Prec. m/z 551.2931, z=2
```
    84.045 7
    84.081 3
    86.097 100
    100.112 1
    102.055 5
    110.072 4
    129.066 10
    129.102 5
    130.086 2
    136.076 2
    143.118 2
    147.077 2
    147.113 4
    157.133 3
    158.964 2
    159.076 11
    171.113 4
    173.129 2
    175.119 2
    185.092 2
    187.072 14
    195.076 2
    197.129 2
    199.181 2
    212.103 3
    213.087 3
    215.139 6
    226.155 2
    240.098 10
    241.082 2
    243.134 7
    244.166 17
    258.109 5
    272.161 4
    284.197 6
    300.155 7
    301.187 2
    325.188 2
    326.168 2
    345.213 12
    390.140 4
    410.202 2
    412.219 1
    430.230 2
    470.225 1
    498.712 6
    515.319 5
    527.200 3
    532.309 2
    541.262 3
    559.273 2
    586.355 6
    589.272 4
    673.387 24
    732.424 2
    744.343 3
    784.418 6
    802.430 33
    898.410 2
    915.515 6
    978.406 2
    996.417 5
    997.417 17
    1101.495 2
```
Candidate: DAIESAGITPK (99%)
PTMs: none
Theoretical neutral mass: 1100.5714 Da
Bonds covered: 8 of 10
Protein: Acetoacetyl-CoA thiolase (NVIE_020330, A0A060HM92)
Protein's organism: Nitrososphaera viennensis
Observed mass: 1100.572 Da
Fragment annotation:
```
    84.045 7 (immonium E-H2O)
    84.081 3 (immonium K-NH3)
    86.097 100 (immonium L/I)
    100.112 1 (?)
    102.055 5 (immonium E)
    110.072 4 (?)
    129.066 10 (internal-AG)
    129.102 5 (y1-H2O)
    130.086 2 (y1-NH3)
    136.076 2 (?)
    143.118 2 (internal-GI-CO)
    147.077 2 (?)
    147.113 4 (y1)
    157.133 3 (?)
    158.964 2 (?)
    159.076 11 (a2)
    171.113 4 (internal-GI)
    173.129 2 (?)
    175.119 2 (?)
    185.092 2 (?)
    187.072 14 (b2)
    195.076 2 (?)
    197.129 2 (internal-IT-H2O)
    199.181 2 (?)
    212.103 3 (?)
    213.087 3 (?)
    215.139 6 (internal-IT)
    226.155 2 (y2-H2O)
    240.098 10 (?)
    241.082 2 (?)
    243.134 7 (internal-IE)
    244.166 17 (y2)
    258.109 5 (?)
    272.161 4 (a3)
    284.197 6 (?)
    300.155 7 (b3)
    301.187 2 (?)
    325.188 2 (?)
    326.168 2 (?)
    345.213 12 (y3)
    390.140 4 (?)
    410.202 2 (?)
    412.219 1 (?)
    430.230 2 (?)
    470.225 1 (?)
    498.712 6 (?)
    515.319 5 (y5)
    527.200 3 (?)
    532.309 2 (?)
    541.262 3 (?)
    559.273 2 (?)
    586.355 6 (y6)
    589.272 4 (?)
    673.387 24 (y7)
    732.424 2 (?)
    744.343 3 (?)
    784.418 6 (y8-H2O)
    802.430 33 (y8)
    898.410 2 (?)
    915.515 6 (y9)
    978.406 2 (?)
    996.417 5 (?)
    997.417 17 (?)
    1101.495 2 (?)
```

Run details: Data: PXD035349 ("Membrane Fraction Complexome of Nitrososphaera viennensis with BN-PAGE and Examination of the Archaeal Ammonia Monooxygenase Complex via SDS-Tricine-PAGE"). The sample originates from Nitrososphaera viennensis EN76. Sample conditions: strain: EN76; material: membrane fraction; medium: freshwater medium with ammonium chloride and pyruvate; setting: continuous bioreactor culture; extract: n-dodecyl-beta-D-maltoside solubilised membrane proteins, gel bands. The protein sample was treated with trypsin for digestion. The instrument used was Q Exactive HF. Charge deconvolution was applied to those fragments whose charge was readable.